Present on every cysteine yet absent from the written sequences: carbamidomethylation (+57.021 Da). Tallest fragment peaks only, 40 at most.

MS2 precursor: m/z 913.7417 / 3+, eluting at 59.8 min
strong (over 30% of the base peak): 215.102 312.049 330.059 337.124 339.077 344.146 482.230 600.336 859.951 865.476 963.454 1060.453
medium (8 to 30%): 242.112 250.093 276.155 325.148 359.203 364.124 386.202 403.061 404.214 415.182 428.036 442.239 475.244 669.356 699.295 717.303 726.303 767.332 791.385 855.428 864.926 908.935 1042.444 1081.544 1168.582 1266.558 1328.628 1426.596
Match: DVEAGGSQSQTPGSTASSEPVS[Phospho]PVQEK (confidence 0.90)
Mods: phosphorylation on S22
Monoisotopic mass: 2738.1920 Da
Cleavages seen: 10 of 26
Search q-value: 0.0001
From protein: Rho GTPase activating protein 32 (Arhgap32, A0ABK0LN08)
Peaks accounted for: 215.102 b2, 242.112 internal PGS, 276.155 y2, 344.146 b3, 364.124 internal PVS[Phospho], 386.202 y3-H2O, 404.214 y3, 415.182 b4, 482.230 y8(2+), 600.336 y5, 669.356 y6-H3PO4, 726.303 b8-H2O, 767.332 y6, 791.385 y16-H3PO4(2+), 865.476 y8-H3PO4, 963.454 y8, 1042.444 b11-H2O, 1060.453 b11, 1081.544 y10-H3PO4, 1168.582 y11-H3PO4, 1266.558 y11

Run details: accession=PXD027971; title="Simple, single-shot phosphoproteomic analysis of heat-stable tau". Species in the dataset: Macaca mulatta and Rattus norvegicus. Heat-stable (boiled, high salt, beta-mercaptoethanol) brain lysate; DTT or TCEP reduction, iodoacetamide alkylation, trypsin digestion, C18 desalting; total or TiO2-enriched phosphopeptides; nanoAcquity C18 140 min gradient, Q Exactive Plus, top-20 DDA HCD. Enzyme: trypsin.